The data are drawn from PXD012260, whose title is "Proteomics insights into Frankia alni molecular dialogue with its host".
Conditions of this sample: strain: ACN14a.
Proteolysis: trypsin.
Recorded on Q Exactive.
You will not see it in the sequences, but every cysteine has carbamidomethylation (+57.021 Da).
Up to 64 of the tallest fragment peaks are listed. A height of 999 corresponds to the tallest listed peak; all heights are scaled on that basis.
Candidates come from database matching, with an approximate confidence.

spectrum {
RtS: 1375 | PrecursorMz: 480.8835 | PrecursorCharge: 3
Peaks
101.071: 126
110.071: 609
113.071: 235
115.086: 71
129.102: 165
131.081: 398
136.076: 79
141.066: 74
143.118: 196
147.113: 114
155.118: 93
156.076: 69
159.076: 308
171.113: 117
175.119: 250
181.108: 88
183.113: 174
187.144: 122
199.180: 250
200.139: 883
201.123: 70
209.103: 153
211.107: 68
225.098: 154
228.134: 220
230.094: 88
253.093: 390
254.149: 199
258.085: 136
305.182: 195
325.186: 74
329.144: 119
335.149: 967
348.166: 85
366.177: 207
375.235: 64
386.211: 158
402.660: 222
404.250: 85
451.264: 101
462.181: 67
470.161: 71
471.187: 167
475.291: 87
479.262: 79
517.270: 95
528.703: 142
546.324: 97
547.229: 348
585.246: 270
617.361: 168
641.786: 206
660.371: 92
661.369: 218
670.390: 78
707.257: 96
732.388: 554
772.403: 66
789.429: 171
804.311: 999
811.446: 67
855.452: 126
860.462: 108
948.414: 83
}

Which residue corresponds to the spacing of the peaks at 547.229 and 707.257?
gap=160.028; residue=cysteine (C) with carbamidomethylation; residue mass=160.031

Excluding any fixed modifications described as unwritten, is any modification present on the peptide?
None to report.

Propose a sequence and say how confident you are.
GTLIDHPCPDCR, probability 99%

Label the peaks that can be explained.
[(110.07, "immonium H"), (131.08, "a2"), (141.07, "b2-H2O"), (159.08, "b2"), (175.12, "y1"), (225.10, "int. DH-CO"), (253.09, "int. DH"), (254.15, "b3-H2O"), (335.15, "y2"), (366.18, "int. IDH"), (402.66, "y6 2+"), (462.18, "y7-H2O 2+"), (471.19, "y7 2+"), (479.26, "int. LIDH"), (528.70, "y8 2+"), (547.23, "y4"), (585.25, "y9 2+"), (641.79, "y10 2+"), (707.26, "y5"), (804.31, "y6")]

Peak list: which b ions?
b2.

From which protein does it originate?
Chaperone protein DnaJ (dnaJ, Q0RBC2), residues 225 to 236.

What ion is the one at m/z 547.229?
m/z 547.229, ion y4, the last 4 residues (PDCR), charge 1+.